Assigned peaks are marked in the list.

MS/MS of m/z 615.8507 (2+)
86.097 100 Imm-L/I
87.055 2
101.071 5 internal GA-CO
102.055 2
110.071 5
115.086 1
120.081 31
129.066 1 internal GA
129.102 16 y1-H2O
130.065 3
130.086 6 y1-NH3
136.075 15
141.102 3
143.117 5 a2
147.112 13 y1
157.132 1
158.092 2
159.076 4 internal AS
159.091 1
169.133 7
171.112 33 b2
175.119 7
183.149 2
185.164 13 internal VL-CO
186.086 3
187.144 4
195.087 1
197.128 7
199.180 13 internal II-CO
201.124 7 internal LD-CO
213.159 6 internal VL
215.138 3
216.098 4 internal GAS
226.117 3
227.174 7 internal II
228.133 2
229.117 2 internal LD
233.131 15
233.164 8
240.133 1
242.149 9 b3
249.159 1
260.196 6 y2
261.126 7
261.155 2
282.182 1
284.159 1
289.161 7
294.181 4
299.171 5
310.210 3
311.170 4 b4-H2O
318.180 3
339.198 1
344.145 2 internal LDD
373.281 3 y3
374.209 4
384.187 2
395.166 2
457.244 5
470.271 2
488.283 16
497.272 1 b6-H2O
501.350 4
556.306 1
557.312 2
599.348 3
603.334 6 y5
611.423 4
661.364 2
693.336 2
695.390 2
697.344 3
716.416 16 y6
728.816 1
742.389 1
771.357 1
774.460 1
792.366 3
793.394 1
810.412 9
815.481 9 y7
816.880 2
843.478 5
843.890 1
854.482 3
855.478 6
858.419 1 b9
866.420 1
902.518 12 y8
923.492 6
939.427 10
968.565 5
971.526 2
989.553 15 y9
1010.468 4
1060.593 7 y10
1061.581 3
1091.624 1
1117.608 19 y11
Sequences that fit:
#1 IGASSVLDDIIK [99%]
Formula: C54H95N13O19
Calculated mass: 1229.6867 Da
Mass error: +0.1 ppm
Matched intensity: 55%
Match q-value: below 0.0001
Organism: Nasonia vitripennis
Neutral mass: 1229.687 Da
Order not shown by the fragments: none

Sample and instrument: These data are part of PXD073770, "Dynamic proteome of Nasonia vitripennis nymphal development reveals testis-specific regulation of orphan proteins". The sample originates from Nasonia vitripennis. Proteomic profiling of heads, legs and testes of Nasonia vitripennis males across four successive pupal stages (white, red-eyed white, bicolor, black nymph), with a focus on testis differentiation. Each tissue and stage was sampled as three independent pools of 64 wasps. Digestion was done with trypsin. Run on Q Exactive HF.